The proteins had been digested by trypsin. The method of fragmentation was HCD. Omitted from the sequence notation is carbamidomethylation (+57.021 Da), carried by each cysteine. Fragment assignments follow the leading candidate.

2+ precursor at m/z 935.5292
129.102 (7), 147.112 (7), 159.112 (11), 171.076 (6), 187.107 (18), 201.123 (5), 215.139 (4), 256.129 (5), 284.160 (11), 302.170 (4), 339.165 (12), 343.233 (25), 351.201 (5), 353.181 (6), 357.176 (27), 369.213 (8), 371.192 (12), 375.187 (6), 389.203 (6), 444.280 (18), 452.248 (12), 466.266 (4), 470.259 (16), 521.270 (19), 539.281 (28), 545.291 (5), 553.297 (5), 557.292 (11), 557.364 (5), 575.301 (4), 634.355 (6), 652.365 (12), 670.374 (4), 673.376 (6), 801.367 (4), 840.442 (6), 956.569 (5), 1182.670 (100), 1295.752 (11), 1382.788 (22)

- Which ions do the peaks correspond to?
  129.10 y1-18, 147.11 y1, 159.11 a2, 187.11 b2, 201.12 internal LS, 215.14 internal TL, 256.13 b3-18, 284.16 internal STL-18, 302.17 internal STL, 343.23 y3, 357.18 b4-18, 375.19 b4, 389.20 internal STLS, 444.28 y4, 470.26 b5-18, 557.29 b6-18, 557.36 y5, 575.30 b6, 670.37 b7-18, 956.57 y9, 1182.67 y11, 1295.75 y12, 1382.79 y13

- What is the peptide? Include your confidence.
  SVSTLSLPESQALLTPVK, 99%

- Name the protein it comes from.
  Pleckstrin homology domain-containing family G member 1 (PLEKHG1, Q9ULL1), residues 887 to 904.

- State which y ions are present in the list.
  y1, y3, y4, y5, y9, y11, y12 and y13.

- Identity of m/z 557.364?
  The ion observed at m/z 557.364 is y5. It represents the last 5 residues (LTPVK), charge 1+.

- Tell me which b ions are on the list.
  b2, b4 and b6.